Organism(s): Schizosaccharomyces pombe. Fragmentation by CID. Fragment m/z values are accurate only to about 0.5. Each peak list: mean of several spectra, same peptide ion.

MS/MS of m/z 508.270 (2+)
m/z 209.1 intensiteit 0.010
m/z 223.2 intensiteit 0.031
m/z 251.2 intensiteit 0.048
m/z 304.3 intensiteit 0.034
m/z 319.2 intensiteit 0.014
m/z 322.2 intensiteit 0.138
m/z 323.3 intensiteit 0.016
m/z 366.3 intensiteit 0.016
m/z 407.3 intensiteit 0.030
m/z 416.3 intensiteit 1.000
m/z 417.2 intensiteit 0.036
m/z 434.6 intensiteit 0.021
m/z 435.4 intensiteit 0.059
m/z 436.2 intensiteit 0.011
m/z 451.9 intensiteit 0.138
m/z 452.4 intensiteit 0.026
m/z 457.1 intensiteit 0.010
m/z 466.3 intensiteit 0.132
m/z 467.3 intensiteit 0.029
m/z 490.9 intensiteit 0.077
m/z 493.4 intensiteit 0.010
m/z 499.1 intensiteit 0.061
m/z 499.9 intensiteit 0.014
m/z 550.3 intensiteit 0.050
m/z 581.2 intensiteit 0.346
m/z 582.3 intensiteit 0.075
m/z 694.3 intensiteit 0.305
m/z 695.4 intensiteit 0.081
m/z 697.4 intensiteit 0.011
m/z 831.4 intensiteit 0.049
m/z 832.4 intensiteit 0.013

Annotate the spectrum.
319.2 -> y3 | 466.3 -> y4 | 581.2 -> y5 | 694.3 -> y6 | 831.4 -> y7 | 416.3 -> y7²⁺ | 451.9 -> y8²⁺ | 322.2 -> b3 | 435.4 -> b4 | 550.3 -> b5 | 697.4 -> b6 | 304.3 -> b3-H2O | 436.2 -> b4+i | 467.3 -> y4+i | 582.3 -> y5+i | 695.4 -> y6+i | 832.4 -> y7+i

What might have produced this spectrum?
{"IAHIDFSGR": 0.99}

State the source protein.
Large ribosomal subunit protein eL22 (rpl22, Q09668), residues 64 to 72.

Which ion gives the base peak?
The peak at m/z 416.3 comes from y7²⁺, that is, the last 7 residues (HIDFSGR), charge 2+.

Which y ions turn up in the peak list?
y3, y4, y5, y6, y7 and y8.